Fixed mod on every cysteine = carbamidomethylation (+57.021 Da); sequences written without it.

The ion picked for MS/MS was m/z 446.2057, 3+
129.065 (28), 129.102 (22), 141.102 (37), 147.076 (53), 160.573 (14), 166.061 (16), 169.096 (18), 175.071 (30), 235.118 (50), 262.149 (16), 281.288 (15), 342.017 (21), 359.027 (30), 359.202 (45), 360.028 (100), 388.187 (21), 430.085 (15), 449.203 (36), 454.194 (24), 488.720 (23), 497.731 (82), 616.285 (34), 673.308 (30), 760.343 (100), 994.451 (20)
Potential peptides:
* SSPAPHSGPCPSR: 0.99
Formula: C54H85N19O19S
Mass error: -2.8 ppm
Bond coverage: 8 of 12
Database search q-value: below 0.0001
Protein match: Proline-rich protein 5 (PRR5, P85299)
Location: 309-321
Observed mass: 1335.595 Da
Order taken from the database: P3-A4, P9-C10, S12-R13
Assigned peaks:
| m/z | ion |
|---|---|
| 760.343 | y7 |
| 497.731 | y9 2+ |
| 147.076 | a2 |
| 235.118 | PH internal |
| 359.202 | y3 |
| 141.102 | PA-CO internal |
| 449.203 | y8 2+ |
| 616.285 | y5 |
| 673.308 | y6 |
| 175.071 | b2 |
| 488.720 | y9-H2O 2+ |
| 388.187 | y11 3+ |
| 994.451 | y9 |
| 169.096 | PA internal |
| 262.149 | y2 |

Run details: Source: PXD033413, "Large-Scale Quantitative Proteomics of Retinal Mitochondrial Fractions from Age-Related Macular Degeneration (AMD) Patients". Sample from Homo sapiens. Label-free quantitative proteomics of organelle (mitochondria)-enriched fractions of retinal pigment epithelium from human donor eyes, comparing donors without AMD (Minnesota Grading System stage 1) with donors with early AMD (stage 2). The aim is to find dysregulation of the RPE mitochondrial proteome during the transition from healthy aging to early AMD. Experimental condition: material: retinal pigment epithelium, organelle-enriched fraction; clinical group: early AMD (Minnesota Grading System stage 2). The digesting enzyme was trypsin. The instrument in this experiment was Orbitrap Fusion Lumos.